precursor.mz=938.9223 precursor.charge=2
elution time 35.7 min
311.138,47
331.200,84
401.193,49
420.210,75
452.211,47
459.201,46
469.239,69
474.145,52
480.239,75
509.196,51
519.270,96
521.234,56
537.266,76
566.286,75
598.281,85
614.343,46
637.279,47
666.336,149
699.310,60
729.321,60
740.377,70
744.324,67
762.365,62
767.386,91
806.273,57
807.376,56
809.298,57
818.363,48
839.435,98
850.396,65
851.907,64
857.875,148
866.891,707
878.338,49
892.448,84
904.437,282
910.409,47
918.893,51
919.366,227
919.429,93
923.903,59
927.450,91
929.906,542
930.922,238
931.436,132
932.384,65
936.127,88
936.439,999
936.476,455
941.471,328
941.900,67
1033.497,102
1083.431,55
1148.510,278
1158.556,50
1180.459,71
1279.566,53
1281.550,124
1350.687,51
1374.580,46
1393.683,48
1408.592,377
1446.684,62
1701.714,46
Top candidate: GSPNIEMDEHTFMVNR
Estimated confidence: 0.99
Mods: none
Formula: C78H121N23O27S2
Monoisotopic mass: 1875.8244 Da
Share of listed intensity explained: 37%
Bonds covered: 10 of 15
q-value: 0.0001
Fragment ions: 452.211 = b5-17, 469.239 = b5, 519.270 = y4, 598.281 = b6, 666.336 = y5, 729.321 = b7, 767.386 = y6, 818.363 = y13^2, 857.875 = y14-18^2, 866.891 = y14^2, 904.437 = y7, 910.409 = y15^2, 929.906 = parent-18^2, 1148.510 = y9, 1408.592 = y11

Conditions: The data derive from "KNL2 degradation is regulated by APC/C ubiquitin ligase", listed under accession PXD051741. The analysed material came from Arabidopsis thaliana. The sample: extract: IgG bead affinity purification, in-gel tryptic digest. The proteins had been digested by trypsin. Mass spectrometer used: maXis.